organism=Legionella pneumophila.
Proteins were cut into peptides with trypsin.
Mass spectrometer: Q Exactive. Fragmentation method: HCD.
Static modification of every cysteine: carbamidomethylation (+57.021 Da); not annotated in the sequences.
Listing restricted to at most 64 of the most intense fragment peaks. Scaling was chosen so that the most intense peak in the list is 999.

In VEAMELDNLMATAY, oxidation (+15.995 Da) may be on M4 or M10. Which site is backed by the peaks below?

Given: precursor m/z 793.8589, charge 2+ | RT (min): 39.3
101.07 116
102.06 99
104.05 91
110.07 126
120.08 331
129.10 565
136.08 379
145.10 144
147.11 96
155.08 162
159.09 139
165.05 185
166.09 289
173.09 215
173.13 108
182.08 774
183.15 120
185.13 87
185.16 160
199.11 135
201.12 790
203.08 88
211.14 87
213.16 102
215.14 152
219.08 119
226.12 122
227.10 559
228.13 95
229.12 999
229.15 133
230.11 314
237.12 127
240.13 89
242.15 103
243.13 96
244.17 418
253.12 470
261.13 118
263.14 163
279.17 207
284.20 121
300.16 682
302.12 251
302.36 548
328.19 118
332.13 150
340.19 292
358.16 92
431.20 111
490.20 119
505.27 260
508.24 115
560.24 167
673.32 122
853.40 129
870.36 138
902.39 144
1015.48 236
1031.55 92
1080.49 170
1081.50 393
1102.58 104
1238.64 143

Ion(s) b5 at 560.24, b8 at 902.39 and b9 at 1015.48: match for M10, no match for M4. The peptide is VEAMELDNLM[+15.9949]ATAY, with the modification on M10.

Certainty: 99%
Ions assigned:
immonium E 102.06
immonium M 104.05
immonium Y 136.08
y1 182.08
a2 201.12
b2 229.12
y2 253.12
b3 300.16
EAM internal 332.13
ELD internal 358.16
b4 431.20
DNLM[+15.9949] internal 490.20
y5-CH4SO 508.24
b5 560.24
b6 673.32
b8 902.39
b9 1015.48